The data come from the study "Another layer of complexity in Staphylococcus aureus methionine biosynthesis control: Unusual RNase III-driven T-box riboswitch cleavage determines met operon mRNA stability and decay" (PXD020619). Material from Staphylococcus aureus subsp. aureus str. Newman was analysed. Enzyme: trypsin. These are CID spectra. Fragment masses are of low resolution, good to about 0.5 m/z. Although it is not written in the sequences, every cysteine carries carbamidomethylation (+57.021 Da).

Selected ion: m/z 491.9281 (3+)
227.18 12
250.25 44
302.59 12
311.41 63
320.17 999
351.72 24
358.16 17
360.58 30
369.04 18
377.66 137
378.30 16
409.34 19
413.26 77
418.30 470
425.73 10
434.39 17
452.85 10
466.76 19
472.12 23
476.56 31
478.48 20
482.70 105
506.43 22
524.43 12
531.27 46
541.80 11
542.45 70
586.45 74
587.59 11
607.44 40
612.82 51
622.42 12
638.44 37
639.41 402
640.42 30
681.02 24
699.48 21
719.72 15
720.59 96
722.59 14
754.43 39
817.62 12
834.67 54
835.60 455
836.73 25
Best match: IK[+8.0142]VEELDPENNR[+10.0083]
Conf.: 99%
Modifications: a heavy SILAC label on K2 and a heavy SILAC label on R12
Calculated mass: 1472.7590 Da
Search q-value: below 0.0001
Neutral mass: 1472.762 Da
Order not shown by the fragments: V3-E5, N10-R12
Peak annotations: 320.17 -> y5^2, 418.30 -> b7^2, 835.60 -> b7, 639.41 -> y5, 377.66 -> y6^2, 720.59 -> b6, 413.26 -> y3, 542.45 -> y4, 612.82 -> y10^2, 250.25 -> b2, 607.44 -> b5, 754.43 -> y6, 640.42 -> y5+i, 836.73 -> b7+i, 681.02 -> y11^2